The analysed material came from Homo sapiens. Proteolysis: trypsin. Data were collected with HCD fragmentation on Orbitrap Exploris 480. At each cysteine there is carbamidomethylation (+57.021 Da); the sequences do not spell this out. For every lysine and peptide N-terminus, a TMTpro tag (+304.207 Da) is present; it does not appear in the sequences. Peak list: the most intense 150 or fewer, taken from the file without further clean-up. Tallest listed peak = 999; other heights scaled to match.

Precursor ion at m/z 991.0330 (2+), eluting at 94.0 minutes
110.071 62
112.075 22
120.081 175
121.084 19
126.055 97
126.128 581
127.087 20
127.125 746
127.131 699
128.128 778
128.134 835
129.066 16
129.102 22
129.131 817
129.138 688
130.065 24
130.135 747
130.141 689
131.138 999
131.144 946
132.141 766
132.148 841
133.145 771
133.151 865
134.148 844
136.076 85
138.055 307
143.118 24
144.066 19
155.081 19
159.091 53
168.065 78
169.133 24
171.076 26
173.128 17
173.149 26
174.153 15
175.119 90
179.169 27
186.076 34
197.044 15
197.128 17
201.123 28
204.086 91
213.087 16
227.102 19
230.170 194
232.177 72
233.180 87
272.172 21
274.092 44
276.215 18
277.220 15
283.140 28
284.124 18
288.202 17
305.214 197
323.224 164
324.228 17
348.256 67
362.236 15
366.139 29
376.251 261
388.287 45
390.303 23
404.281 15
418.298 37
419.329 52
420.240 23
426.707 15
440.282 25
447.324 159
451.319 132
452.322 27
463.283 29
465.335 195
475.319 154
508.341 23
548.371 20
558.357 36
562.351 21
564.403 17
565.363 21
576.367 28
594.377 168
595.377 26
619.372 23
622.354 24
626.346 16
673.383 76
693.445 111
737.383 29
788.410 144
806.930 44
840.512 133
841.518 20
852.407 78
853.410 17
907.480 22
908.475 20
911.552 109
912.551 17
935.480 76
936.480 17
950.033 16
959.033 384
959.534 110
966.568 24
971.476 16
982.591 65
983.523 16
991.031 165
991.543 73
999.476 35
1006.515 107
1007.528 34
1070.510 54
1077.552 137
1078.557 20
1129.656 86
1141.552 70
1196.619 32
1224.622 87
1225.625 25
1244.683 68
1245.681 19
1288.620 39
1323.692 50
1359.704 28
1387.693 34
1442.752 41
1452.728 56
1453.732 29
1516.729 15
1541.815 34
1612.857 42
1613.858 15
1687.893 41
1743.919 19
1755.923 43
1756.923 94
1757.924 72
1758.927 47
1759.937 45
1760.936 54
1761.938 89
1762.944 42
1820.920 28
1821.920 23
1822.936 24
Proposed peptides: {"AVM[Oxidation]DDFAAFVE[Methyl]K": 0.90}
Mods: oxidation on M3 and methylation on E11; Formula: C78[13C]14H143N15[15N]4O26S; Precursor mass error: -0.5 ppm; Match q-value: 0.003; From protein: Albumin (ALB, P02768); Position in protein: 570-581; Observed mass: 1980.051 Da
Fragment assignments: imm. F (120.08), imm. F isotope (121.08), reporter ion (126.13), reporter ion (127.13), reporter ion (127.13), reporter ion (128.13), reporter ion (128.13), reporter ion (129.13), reporter ion (129.14), reporter ion (130.14), reporter ion (130.14), reporter ion (131.14), reporter ion (131.14), reporter ion (132.14), reporter ion (132.15), reporter ion (133.15), reporter ion (133.15), reporter ion (134.15), cleaved tag (305.21), a1 (348.26), b1 (376.25), a2 (447.32), y1 (451.32), y1 isotope (452.32), b2 (475.32), b3-CH4SO (558.36), y2-H2O (576.37), y2 (594.38), y2 isotope (595.38), b3 (622.35), b4-CH4SO (673.38), y3 (693.45), b4 (737.38), b5-CH4SO (788.41), y4 (840.51), y4 isotope (841.52), b5 (852.41), b5 isotope (853.41), y5 (911.55), y5 isotope (912.55), b6-CH4SO (935.48), b6-CH4SO isotope (936.48), precursor-CH4SO^2 (959.03), precursor-CH4SO^2 isotope (959.53), a6 (971.48), y6 (982.59), precursor^2 (991.03), b6 (999.48), b7-CH4SO (1006.52), b7 (1070.51), b8-CH4SO (1077.55), b8-CH4SO isotope (1078.56), y7 (1129.66), b8 (1141.55), b9-CH4SO (1224.62), b9-CH4SO isotope (1225.63), y8 (1244.68), y8 isotope (1245.68), b9 (1288.62), b10-CH4SO (1323.69), y9 (1359.70), b10 (1387.69), y10-CH4SO (1442.75), y11-CH4SO (1541.82)